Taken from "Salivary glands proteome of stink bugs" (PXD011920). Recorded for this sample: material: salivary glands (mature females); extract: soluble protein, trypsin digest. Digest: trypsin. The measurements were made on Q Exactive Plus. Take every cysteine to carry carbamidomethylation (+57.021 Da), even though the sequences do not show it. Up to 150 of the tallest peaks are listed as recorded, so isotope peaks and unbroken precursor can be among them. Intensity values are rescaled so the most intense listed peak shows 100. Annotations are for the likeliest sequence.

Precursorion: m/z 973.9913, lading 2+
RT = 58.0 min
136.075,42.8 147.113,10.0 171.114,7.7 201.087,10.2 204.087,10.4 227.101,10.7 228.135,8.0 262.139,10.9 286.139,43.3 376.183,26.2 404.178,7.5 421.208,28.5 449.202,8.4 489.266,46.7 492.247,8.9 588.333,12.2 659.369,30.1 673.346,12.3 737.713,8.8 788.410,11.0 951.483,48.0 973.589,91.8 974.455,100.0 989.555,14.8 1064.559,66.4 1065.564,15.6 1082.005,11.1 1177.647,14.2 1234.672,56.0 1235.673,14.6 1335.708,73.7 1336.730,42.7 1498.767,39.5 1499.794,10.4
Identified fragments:
ion	m/z
y1 +K	147.113
y2 +D	262.139
y3 +N	376.183
y4 +I	489.266
y5 +V	588.333
y6 +A	659.369
y7 +E	788.410
y8 +Y	951.483
y9 +I	1064.559
y10 +I	1177.647
y11 +G	1234.672
y12 +T	1335.708
y13 +Y	1498.767
b2 +GL	171.114
b3 +D	286.139
b4 +Y	449.202
a4	421.208
EA internal	201.087
IN internal	228.135
imm. Y	136.075
y9 13C	1065.564
y11 13C	1235.673
Call: GLDYYTGIIYEAVINDK, probability 99%
PTMs: none
Elemental formula: C90H135N19O29
Theoretical neutral mass: 1945.9673 Da
Precursor mass error: +0.4 ppm
Intensity explained: 65%
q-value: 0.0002
Precursor neutral mass: 1945.968 Da